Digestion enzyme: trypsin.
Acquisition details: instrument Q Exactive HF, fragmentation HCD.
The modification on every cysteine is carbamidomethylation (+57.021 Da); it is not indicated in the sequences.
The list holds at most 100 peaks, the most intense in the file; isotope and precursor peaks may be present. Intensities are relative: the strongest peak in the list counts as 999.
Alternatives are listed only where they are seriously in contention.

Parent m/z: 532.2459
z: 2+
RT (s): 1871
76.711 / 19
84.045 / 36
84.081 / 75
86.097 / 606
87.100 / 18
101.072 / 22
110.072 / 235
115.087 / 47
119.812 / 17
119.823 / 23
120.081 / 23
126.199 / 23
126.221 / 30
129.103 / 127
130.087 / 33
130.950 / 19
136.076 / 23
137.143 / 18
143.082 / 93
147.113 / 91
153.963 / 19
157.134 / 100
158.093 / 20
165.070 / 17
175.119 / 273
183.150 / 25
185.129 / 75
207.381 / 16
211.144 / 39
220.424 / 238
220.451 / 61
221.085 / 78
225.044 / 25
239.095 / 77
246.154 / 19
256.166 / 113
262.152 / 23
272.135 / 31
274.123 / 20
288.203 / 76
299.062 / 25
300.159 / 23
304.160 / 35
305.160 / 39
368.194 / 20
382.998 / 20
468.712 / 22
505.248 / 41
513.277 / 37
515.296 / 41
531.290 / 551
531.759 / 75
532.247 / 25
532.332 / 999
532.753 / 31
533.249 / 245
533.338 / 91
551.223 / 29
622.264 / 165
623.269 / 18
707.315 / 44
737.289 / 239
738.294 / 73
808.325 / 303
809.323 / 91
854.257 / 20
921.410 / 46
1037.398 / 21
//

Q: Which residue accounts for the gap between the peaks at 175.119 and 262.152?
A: Peak-to-peak difference 87.033; matches serine (S), residue mass 87.032.

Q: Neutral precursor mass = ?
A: 1062.477 Da [(m/z − 1.00728) × 2].

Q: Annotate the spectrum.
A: y_1 (175.119) | y_2 (262.152) | y_4 (551.223) | y_5 (622.264) | y_6 (737.289) | y_7 (808.325) | y_8 (921.410) | b_2 (143.082) | b_3 (256.166) | y_1-NH3 (158.093) | a_2 (115.087) | prec 2+ (532.247) | internal AL-CO (157.134) | internal AL (185.129) | immonium E-H2O (84.045) | immonium L/I (86.097) | immonium L/I 13C (87.100) | prec 2+ 13C (532.753) | y_5 13C (623.269) | y_6 13C (738.294) | y_7 13C (809.323)

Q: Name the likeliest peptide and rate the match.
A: AALADACESR, 99%

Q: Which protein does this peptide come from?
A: Signal recognition particle subunit SRP72 (Srp72, Q5BHY9), residues 281 to 290.

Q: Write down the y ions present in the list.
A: y1, y2, y4, y5, y6, y7 and y8.

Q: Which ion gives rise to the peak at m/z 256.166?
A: The signal at m/z 256.166 corresponds to b_3, namely the first 3 residues (AAL), charge 1+.